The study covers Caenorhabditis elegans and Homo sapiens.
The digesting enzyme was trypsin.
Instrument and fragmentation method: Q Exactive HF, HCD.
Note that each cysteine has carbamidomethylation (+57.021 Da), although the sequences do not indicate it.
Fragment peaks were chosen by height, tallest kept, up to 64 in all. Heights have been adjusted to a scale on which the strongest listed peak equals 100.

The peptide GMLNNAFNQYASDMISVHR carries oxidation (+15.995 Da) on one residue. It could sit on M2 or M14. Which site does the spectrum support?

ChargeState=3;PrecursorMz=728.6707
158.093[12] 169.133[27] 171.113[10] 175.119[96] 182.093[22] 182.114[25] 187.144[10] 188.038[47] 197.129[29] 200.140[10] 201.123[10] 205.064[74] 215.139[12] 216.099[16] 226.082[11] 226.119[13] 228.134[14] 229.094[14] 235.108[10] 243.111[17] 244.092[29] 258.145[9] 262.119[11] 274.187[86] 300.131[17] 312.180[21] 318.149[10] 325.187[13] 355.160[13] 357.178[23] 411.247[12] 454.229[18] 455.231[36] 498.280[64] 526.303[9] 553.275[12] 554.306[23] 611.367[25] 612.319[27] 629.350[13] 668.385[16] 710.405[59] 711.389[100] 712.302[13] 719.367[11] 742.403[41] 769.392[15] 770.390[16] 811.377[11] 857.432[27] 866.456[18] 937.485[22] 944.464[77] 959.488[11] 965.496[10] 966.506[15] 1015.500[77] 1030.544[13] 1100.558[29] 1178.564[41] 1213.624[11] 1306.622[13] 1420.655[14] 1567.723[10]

M2 is the modified position, so the peptide reads GM(+15.99)LNNAFNQYASDMISVHR. The ions b(2)+ at 205.064, y(8)+ at 944.464 and y(9)+ at 1015.500 fit M2 and not M14.

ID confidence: 0.99
Ion assignments: 175.119 -> y(1)+, 1015.500 -> y(9)+, 944.464 -> y(8)+, 205.064 -> b(2)+, 498.280 -> y(4)+, 1178.564 -> y(10)+, 742.403 -> y(6)+, 857.432 -> y(7)+, 611.367 -> y(5)+, 312.180 -> y(2)+, 300.131 -> int(NNA), 1420.655 -> y(12)+, 1306.622 -> y(11)+, 158.093 -> y(1)-NH3+, 553.275 -> b(6)-CH4SO+, 411.247 -> y(3)+, 811.377 -> y(14)-NH3++, 318.149 -> b(3)+, 1567.723 -> y(13)+